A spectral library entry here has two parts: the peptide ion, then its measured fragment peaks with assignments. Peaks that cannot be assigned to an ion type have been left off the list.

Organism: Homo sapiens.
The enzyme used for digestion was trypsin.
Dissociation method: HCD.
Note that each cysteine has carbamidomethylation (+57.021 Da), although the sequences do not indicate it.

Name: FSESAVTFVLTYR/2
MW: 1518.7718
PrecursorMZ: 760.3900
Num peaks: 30
120.081 54 imm(F)
136.076 18 imm(Y)
143.118 9 int. AV-28
171.113 9 int. AV
175.119 11 y(1)
199.071 4 int. SE-18
201.123 5 int. VT
207.112 17 a(2)
217.081 8 int. SE
217.099 16 b(2)-18
235.107 12 b(2)
286.103 8 int. SES-18
304.114 8 int. SES
338.182 4 y(2)
346.138 14 b(3)-18
348.192 4 int. VTF
433.169 4 b(4)-18
439.229 18 y(3)
451.177 4 b(4)
504.210 8 b(5)-18
522.222 5 b(5)
552.312 21 y(4)
651.381 17 y(5)
798.448 40 y(6)
899.497 100 y(7)
998.566 65 y(8)
1069.602 30 y(9)
1156.633 40 y(10)
1285.677 13 y(11)
1372.705 8 y(12)
Posterior probability: 0.99

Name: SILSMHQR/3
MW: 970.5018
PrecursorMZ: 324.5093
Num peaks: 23
104.053 7 imm(M)
110.072 6 imm(H)
173.128 100 a(2)
175.119 8 y(1)
201.123 14 b(2)
220.622 17 y(3)^2
269.106 1 int. MH
286.141 12 y(4)^2
303.177 11 y(2)
320.654 2 y(5)-18^2
329.658 25 y(5)^2
356.139 1 int. SMH
377.195 4 y(6)-18^2
377.690 1 y(6)-17^2
386.200 29 y(6)^2
423.208 2 y(3)-17
440.236 26 y(3)
554.250 1 y(4)-17
571.277 26 y(4)
640.297 2 y(5)-18
641.281 2 y(5)-17
658.309 44 y(5)
771.391 1 y(6)
Posterior probability: 0.99

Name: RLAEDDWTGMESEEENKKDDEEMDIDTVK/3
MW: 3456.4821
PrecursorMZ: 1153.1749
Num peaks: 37
129.103 20 y(1)-18
147.114 20 y(1)
347.230 50 y(3)
462.259 17 y(4)
575.344 37 y(5)
585.304 50 b(5)
700.329 92 b(6)
783.377 8 y(13)^2
821.419 7 y(7)
840.395 26 y(14)^2
886.399 17 b(7)
904.924 8 y(15)^2
969.444 16 y(16)^2
1044.476 16 b(9)
1045.488 18 b(9) iso1
1066.466 20 b(18)-17^2
1074.980 22 b(18)^2
1079.483 28 y(9)
1132.991 15 y(19)-18^2
1133.494 26 y(19)-17^2
1147.180 25 prec-18^3
1147.501 100 prec-17^3
1175.522 9 b(10)
1176.528 19 y(10)-18
1190.000 33 b(20)^2
1194.530 7 y(10)
1304.564 23 b(11)
1309.560 26 y(11)
1310.557 27 b(22)-17^2
1379.593 14 y(23)^2
1437.130 9 y(24)^2
1437.627 43 y(12)
1442.090 8 b(24)^2
1520.621 19 b(13)
1556.144 16 b(26)^2
1649.696 8 b(14)
1778.711 14 b(15)
Posterior probability: 0.99

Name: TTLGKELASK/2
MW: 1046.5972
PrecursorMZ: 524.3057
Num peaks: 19
129.103 80 y(1)-18
130.087 75 y(1)-17
147.113 72 y(1)
175.108 92 a(2)
185.092 33 b(2)-18
203.103 94 b(2)
216.134 9 y(2)-18
234.145 37 y(2)
298.177 29 b(3)-18
305.182 10 y(3)
418.267 27 y(4)
423.257 87 y(8)^2
428.248 7 int. LGKE
473.782 54 y(9)^2
515.300 32 prec-18^2
547.307 13 y(5)
675.404 11 y(6)
732.427 100 y(7)
845.506 83 y(8)
Posterior probability: 0.99

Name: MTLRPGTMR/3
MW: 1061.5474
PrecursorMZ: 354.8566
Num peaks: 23
112.087 3 imm(R-17)
158.093 3 y(1)-17
175.119 14 y(1)
187.145 10 int. TL-28
205.101 6 a(2)
215.140 3 int. TL
233.096 2 b(2)
270.192 2 int. LR
281.146 3 y(5)^2
350.684 3 y(6)-17^2
359.196 7 y(6)^2
371.242 5 int. TLR
415.738 44 y(7)^2
457.257 4 y(8)-18^2
464.232 3 y(4)
466.262 100 y(8)^2
543.272 2 y(5)-18
544.256 4 y(5)-17
561.283 34 y(5)
656.356 2 b(6)
700.355 6 y(6)-17
729.406 4 a(7)
757.402 4 b(7)
Posterior probability: 0.99